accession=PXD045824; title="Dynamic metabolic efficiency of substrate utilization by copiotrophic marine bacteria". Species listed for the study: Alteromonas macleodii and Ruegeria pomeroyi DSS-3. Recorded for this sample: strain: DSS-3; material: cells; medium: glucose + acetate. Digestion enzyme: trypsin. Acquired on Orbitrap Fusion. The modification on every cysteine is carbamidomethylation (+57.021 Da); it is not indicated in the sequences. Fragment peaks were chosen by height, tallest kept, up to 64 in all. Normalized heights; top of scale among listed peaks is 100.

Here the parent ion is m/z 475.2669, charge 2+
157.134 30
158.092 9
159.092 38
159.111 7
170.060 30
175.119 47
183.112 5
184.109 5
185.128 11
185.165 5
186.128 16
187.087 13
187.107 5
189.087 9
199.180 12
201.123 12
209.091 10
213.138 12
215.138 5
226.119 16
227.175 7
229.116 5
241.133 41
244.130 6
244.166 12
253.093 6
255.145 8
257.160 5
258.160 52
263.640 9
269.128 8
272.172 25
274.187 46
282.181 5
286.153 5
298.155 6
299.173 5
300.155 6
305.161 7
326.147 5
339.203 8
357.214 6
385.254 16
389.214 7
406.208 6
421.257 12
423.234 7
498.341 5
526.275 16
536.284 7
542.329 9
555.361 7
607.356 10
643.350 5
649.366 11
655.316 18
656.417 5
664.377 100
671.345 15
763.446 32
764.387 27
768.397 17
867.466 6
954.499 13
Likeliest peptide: WVGALTFR - 99%
Mods: none
Elemental formula: C46H68N12O10
Monoisotopic mass: 948.5181 Da
Precursor error: +1.2 ppm
Intensity explained: 34%
Source protein: 2-oxo-hepta-3-ene-1,7-dioic acid hydratase, putative (SPOA0024, Q5LLJ4)
Organism: Ruegeria pomeroyi
Matched peaks: 664.377: y(6); 258.160: a(2); 175.119: y(1); 159.092: W immonium; 763.446: y(7); 607.356: y(5); 158.092: y(1)-17; 305.161: y(2)-17; 423.234: y(3); 406.208: y(3)-17; 286.153: b(2)
Looks chimeric with: ALDIDFVR/2 at m/z 474.76, with 185.128: b(2); 274.187: y(2); 300.155: b(3); 421.257: y(3); 536.284: y(4); 649.366: y(5)